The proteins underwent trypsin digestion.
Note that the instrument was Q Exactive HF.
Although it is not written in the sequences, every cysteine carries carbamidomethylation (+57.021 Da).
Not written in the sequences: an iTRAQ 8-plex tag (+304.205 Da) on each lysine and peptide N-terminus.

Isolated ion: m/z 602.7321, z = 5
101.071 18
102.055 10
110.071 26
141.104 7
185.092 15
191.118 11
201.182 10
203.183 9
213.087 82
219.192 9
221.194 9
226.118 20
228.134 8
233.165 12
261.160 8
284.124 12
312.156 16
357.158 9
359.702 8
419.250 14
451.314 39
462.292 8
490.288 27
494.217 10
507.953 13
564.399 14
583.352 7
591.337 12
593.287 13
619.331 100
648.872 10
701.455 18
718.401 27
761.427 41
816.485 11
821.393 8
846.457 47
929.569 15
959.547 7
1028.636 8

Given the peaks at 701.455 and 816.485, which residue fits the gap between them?
Between the peaks lies a gap of 115.030, matching aspartate (D), for which the residue mass is 115.027.

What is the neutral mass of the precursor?
Neutral mass: 3008.624 Da; formula: (m/z − 1.00728) × 5.

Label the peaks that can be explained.
y1 (451.314), y2 (564.399), y3 (701.455), y4 (816.485), y5 (929.569), y6 (1028.636), y7^2 (583.352), y8^2 (648.872), y10^2 (761.427), y10^3 (507.953), b2 (419.250), b3 (490.288), b4 (619.331), b5 (718.401), b6 (846.457), b7 (959.547), a3 (462.292), a4 (591.337), int PD-CO (185.092), int PD (213.087), int PQ (226.118), int VQ (228.134), int IF-CO (233.165), int IF (261.160), int APD (284.124), int PDV (312.156), int PQM (357.158), int PQMH (494.217), int PQMHV (593.287), imm Q (101.071), imm E (102.055), imm H (110.071)

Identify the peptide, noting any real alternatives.
GGAEVQIFAPDVPQMHVIDHIK
Estimated confidence: very high, 99%

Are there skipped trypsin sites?
Missed sites: 0.